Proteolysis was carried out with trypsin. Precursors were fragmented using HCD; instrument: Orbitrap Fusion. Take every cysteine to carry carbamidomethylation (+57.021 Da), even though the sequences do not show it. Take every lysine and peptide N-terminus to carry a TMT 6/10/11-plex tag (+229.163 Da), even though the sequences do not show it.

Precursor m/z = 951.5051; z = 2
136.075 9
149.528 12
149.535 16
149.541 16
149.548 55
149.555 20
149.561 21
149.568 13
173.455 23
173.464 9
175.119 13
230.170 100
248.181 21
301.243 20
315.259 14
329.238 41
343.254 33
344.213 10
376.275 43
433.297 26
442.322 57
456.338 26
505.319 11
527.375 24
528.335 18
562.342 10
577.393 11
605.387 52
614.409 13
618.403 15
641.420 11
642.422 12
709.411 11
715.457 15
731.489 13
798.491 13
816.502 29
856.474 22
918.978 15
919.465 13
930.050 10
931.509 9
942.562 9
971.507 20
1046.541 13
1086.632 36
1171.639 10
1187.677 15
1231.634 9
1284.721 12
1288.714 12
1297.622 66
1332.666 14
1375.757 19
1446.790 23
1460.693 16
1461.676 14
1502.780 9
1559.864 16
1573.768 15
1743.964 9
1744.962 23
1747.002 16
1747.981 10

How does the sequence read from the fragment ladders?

Given a precursor m/z of 951.5051 and a charge of 2+, the neutral mass equals 1900.996 Da.

y ladder, read from the C-terminal end, beginning with water plus a proton (19.018):
y1 376.275: +357.257 = K(+229.16)
y2 433.297: +57.022 = G
y3 562.342: +129.045 = E
y4 709.411: +147.069 = F
y5 856.474: +147.063 = F
y6 971.507: +115.033 = maybe D
y ion 1297.622: +326.115 = maybe Y + Y
y ion 1460.693: +163.071 = Y
y ion 1573.768: +113.075 = L/I
MH+ - last y ion: 328.23 = V with the terminal +229.16

b series (read from the N-terminus; start 1.007, a proton):
b1 329.238: +328.231 = V with the terminal +229.16
b2 442.322: +113.084 = L/I
b3 605.387: +163.065 = Y
b ion 931.509: +326.122 = maybe Y + Y
b ion 1046.541: +115.032 = maybe D

These steps get as far as VLY[326.122][115.032]FFEGK, leaving the gaps open. Mass does not tell L from I, so L stands for either.

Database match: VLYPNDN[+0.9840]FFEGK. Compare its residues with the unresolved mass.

The gap of 326.122 is PND, calculated 326.123.
The gap of 115.032 is N[+0.9840], calculated 115.027.
Whole peptide: calculated 1900.998 Da, measured 1900.996.

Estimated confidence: very strong
Assigned peaks:
136.075  immonium Y
230.170  tag ion
301.243  a1
329.238  b1
376.275  y1
433.297  y2
442.322  b2
562.342  y3
577.393  a3
605.387  b3
709.411  y4
856.474  y5
931.509  b6
971.507  y6
1046.541  b7
1297.622  y9
1460.693  y10
1573.768  y11